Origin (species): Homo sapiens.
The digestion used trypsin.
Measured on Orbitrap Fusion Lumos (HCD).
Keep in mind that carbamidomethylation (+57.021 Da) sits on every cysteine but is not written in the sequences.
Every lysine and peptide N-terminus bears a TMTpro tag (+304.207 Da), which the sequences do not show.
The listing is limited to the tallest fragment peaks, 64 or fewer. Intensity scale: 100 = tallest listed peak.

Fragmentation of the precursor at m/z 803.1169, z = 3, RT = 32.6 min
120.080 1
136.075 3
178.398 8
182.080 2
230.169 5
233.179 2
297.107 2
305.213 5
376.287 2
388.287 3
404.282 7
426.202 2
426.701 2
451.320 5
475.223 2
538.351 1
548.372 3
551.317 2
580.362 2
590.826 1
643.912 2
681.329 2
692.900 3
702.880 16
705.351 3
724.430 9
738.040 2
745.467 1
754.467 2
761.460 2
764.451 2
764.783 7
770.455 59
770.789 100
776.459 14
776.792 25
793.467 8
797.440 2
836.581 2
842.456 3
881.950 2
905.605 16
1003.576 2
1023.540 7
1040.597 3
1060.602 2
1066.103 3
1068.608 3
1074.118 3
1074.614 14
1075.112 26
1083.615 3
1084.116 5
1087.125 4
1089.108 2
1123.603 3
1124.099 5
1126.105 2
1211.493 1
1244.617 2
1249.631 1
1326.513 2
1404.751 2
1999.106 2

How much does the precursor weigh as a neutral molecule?
By the relation M = (m/z − 1.00728) × 3, M is 2406.329 Da.

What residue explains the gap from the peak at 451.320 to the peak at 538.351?
Spacing 87.031 -> serine (S), residue mass 87.032.

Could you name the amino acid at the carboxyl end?
That is lysine (K).

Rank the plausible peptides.
VKS[Phospho]PQRPSDWSK (99%)

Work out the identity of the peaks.
305.213 = intact tag, 376.287 = a1, 404.282 = b1, 451.320 = y1, 538.351 = y2, 643.912 = b6-H3PO4++, 681.329 = int. PQRPSD, 692.900 = b6++, 702.880 = y9++, 724.430 = y3, 770.455 = precursor-H3PO4+++, 770.789 = precursor-H3PO4+++ isotope, 793.467 = b9-H3PO4++, 797.440 = precursor-NH3+++, 836.581 = b2, 842.456 = b9++, 905.605 = b3-H3PO4, 1003.576 = b3, 1023.540 = y6, 1083.615 = b4-NH3, 1404.751 = y9

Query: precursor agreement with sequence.
Referenced to the computed m/z of 803.1154, the error is +1.9 ppm.

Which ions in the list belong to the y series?
y1, y2, y3, y6 and y9.

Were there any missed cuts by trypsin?
1 missed, following K2.